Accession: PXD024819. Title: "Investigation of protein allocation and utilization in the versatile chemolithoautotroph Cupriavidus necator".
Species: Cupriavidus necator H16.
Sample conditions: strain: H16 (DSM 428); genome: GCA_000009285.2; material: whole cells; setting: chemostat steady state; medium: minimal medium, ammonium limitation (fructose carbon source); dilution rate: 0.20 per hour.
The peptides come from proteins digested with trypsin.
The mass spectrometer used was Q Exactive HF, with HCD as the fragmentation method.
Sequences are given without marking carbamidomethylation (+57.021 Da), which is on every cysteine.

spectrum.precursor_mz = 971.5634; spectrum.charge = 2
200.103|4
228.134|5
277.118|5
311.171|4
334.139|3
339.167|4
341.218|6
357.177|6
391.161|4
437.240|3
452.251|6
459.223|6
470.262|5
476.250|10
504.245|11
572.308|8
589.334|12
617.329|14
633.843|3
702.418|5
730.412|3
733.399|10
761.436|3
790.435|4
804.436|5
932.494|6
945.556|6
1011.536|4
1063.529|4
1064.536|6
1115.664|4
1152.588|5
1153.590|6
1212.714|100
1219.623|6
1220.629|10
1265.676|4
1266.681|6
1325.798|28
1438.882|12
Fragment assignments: internal-GGL at 228.134, b2 at 277.118, b3 at 334.139, internal-GGLI at 341.218, internal-EGGL at 357.177, b4 at 391.161, a5 at 476.250, b5 at 504.245, a6 at 589.334, b6 at 617.329, a7 at 702.418, b7 at 730.412, y7 at 761.436, y9 at 945.556, y11 at 1115.664, y12 at 1212.714, y13 at 1325.798, y14 at 1438.882
Proposed sequence: FEGGLILPGLALMLGTLAR
Estimated probability: 0.99
Calculated mass: 1941.1121 Da; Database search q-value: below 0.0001; Organism: Cupriavidus necator; Order taken from the database: F1-E2, G9-L10, A11-L12, M13-R19